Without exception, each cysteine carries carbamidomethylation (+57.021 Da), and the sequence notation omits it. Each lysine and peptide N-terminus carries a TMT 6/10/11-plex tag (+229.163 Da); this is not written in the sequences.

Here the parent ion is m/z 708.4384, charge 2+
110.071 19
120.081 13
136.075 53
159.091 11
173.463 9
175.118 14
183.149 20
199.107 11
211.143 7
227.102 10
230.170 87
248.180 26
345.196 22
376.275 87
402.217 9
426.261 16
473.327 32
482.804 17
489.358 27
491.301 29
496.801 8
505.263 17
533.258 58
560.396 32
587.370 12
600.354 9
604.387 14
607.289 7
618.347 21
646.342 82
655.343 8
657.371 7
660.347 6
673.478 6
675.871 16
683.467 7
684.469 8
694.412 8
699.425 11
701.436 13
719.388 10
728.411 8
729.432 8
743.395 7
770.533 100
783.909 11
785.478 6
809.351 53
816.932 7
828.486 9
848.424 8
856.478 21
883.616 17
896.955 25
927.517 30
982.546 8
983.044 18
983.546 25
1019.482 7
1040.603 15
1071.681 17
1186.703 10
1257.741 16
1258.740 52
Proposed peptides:
1) N(+0.98)GMLPIAIK 0.99
PTMs: deamidation on N1
Chemical formula: C59[13C]8H116N12[15N]2O16S
Calculated monoisotopic mass: 1414.8624 Da
Error: -0.1 ppm
Matched intensity: 51%
Bonds covered: 8 of 8
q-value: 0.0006
Source protein: 3-isopropylmalate dehydratase (CTHT_0030240, G0S3Q4)
Residues: 659-667
Species: Chaetomium thermophilum
Observed mass: 1414.862 Da
Residues whose order the peaks leave open: none
Peak identities:
110.071 19 none
120.081 13 none
136.075 53 none
159.091 11 none
173.463 9 none
175.118 14 none
183.149 20 internal-LP-CO
199.107 11 none
211.143 7 internal-LP
227.102 10 none
230.170 87 whole tag
248.180 26 none
345.196 22 b1+
376.275 87 y1+
402.217 9 b2+
426.261 16 none
473.327 32 none
482.804 17 none
489.358 27 y2+
491.301 29 none
496.801 8 none
505.263 17 a3+
533.258 58 b3+
560.396 32 y3+
587.370 12 none
600.354 9 none
604.387 14 none
607.289 7 none
618.347 21 a4+
646.342 82 b4+
655.343 8 none
657.371 7 none
660.347 6 none
673.478 6 y4+
675.871 16 none
683.467 7 none
684.469 8 none
694.412 8 none
699.425 11 none
701.436 13 none
719.388 10 none
728.411 8 none
729.432 8 none
743.395 7 b5+
770.533 100 y5+
783.909 11 none
785.478 6 none
809.351 53 none
816.932 7 none
828.486 9 a6+
848.424 8 none
856.478 21 b6+
883.616 17 y6+
896.955 25 none
927.517 30 b7+
982.546 8 none
983.044 18 none
983.546 25 none
1019.482 7 none
1040.603 15 b8+
1071.681 17 y8+
1186.703 10 none
1257.741 16 none
1258.740 52 none

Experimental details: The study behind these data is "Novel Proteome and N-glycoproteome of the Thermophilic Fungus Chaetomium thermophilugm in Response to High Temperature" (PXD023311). Sample source (organism): Thermochaetoides thermophila. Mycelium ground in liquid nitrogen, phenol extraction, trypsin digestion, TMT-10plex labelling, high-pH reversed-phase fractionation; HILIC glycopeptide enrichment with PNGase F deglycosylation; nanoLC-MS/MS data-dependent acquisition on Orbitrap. Sample details: strain: CGMCC 3.17990; material: mycelium; medium: CCM medium; time: 3 days growth; temperature: 30, 50 and 55 °C mixed in one TMT set; fraction: 15. Protease for the digest: trypsin. Recorded with HCD fragmentation (instrument: Q Exactive Plus).